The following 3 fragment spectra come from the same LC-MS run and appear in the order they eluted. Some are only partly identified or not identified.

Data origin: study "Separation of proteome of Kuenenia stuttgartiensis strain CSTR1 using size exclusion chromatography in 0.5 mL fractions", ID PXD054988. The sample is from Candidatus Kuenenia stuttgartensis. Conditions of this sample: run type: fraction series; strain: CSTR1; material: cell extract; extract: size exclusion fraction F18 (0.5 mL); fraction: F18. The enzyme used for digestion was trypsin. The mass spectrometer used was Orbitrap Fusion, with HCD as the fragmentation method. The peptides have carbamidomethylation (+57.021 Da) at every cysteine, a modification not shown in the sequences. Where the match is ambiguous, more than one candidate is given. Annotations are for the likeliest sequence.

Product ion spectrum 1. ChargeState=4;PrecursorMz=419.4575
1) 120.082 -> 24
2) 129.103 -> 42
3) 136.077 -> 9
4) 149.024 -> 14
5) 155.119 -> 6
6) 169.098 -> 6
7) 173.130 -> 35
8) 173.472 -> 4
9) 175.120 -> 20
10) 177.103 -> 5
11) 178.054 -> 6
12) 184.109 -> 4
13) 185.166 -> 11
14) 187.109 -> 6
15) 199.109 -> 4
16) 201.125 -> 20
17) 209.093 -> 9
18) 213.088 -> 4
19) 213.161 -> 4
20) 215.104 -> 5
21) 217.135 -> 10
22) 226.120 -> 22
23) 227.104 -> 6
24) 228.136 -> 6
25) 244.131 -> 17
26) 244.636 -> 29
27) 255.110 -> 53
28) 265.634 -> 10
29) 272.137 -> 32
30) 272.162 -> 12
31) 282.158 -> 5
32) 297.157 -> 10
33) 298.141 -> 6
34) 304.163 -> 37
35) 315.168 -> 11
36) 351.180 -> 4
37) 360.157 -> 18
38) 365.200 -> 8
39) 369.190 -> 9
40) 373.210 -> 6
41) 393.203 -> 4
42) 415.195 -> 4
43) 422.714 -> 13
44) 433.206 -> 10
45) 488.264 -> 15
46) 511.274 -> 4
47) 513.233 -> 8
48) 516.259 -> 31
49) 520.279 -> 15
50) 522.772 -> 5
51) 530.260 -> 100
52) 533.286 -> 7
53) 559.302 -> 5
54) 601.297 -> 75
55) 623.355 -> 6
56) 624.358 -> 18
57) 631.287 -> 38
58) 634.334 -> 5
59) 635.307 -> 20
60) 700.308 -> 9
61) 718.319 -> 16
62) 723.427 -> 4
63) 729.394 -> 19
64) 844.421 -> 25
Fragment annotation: 530.260 is y4, 601.297 is y5, 255.110 is b2-NH3, 631.287 is b5, 304.163 is y2, 173.130 is int. SI-CO, 272.137 is b2, 516.259 is b4, 844.421 is y7, 120.082 is F immonium, 175.120 is y1, 201.125 is int. SI, 729.394 is y6, 360.157 is int. PFD, 244.131 is int. DK, 718.319 is b6, 488.264 is a4, 422.714 is y7 2+, 315.168 is int. DKA, 265.634 is y4 2+, 433.206 is y3, 700.308 is b6-H2O, 209.093 is int. PE-H2O, 369.190 is b3, 365.200 is y6 2+, 513.233 is y4-NH3, 298.141 is int. APE, 169.098 is int. AP, 227.104 is int. PE, 522.772 is y9 2+, 415.195 is y3-H2O, 199.109 is int. PE-CO, 351.180 is b3-H2O
Peptide matches:
- DRPFDSIDKAPEER (prob. 0.99)
Molecular formula: C71H111N21O26

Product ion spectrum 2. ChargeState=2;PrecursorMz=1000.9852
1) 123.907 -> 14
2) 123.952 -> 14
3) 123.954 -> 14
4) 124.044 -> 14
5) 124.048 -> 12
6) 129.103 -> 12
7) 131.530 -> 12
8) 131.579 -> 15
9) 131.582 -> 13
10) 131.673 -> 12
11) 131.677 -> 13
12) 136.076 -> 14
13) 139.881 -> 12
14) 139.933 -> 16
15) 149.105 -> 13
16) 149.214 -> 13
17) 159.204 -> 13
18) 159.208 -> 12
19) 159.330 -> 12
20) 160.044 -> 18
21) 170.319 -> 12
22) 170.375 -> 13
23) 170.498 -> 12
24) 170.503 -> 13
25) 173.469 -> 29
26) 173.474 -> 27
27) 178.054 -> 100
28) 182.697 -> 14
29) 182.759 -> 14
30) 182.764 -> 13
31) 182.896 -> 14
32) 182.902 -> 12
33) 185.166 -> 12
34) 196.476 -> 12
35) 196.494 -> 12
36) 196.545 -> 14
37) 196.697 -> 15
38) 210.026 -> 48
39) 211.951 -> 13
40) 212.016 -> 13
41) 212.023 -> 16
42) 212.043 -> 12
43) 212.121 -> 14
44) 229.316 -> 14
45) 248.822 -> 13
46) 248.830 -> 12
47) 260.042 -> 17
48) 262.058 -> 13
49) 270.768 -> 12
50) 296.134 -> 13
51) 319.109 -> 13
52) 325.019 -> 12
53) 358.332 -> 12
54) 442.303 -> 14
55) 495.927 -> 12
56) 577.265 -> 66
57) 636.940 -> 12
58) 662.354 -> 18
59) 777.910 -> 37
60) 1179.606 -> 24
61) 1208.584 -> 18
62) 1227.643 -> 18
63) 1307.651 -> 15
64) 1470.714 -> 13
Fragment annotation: 1208.584 is y10, 1307.651 is y11, 136.076 is Y immonium, 1470.714 is y12, 185.166 is a2, 129.103 is y1-H2O
Peptide matches:
- IVCSAYVDNNELEALYK (prob. 0.60)

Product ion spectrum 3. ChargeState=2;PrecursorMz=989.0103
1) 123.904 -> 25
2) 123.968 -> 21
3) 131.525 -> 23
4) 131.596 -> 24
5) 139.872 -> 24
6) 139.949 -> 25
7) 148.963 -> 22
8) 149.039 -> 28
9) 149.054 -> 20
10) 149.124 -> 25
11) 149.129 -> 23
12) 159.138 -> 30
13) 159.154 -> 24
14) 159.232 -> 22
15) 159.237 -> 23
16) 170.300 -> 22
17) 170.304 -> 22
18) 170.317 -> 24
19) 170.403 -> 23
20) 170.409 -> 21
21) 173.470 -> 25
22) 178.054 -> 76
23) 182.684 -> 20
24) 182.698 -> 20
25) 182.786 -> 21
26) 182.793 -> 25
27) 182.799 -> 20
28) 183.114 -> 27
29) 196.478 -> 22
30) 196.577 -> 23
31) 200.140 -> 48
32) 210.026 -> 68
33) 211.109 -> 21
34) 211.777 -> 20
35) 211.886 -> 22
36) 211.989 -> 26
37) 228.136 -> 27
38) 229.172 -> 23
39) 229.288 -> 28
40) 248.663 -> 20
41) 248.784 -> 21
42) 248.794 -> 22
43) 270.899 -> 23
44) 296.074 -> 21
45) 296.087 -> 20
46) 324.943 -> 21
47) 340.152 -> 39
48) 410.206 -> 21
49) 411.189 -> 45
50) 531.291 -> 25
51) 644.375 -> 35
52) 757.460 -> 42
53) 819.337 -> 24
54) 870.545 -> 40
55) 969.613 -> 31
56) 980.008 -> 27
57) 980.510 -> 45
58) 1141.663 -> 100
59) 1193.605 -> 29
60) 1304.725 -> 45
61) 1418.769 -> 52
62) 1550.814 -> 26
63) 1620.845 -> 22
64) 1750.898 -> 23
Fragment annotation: 1141.663 is y10, 1418.769 is y12, 200.140 is a2, 411.189 is b4-NH3, 980.510 is precursor-H2O 2+ 13C, 1304.725 is y11, 757.460 is y6, 870.545 is y7, 340.152 is b3-NH3, 644.375 is y5, 969.613 is y8, 228.136 is b2, 980.008 is precursor-H2O 2+, 531.291 is y4, 819.337 is b7-NH3, 1620.845 is y14, 410.206 is b4-H2O, 211.109 is b2-NH3
Peptide matches:
- QVEAMNYGDVLLLENLR (prob. 0.99)
Molecular formula: C86H141N23O28S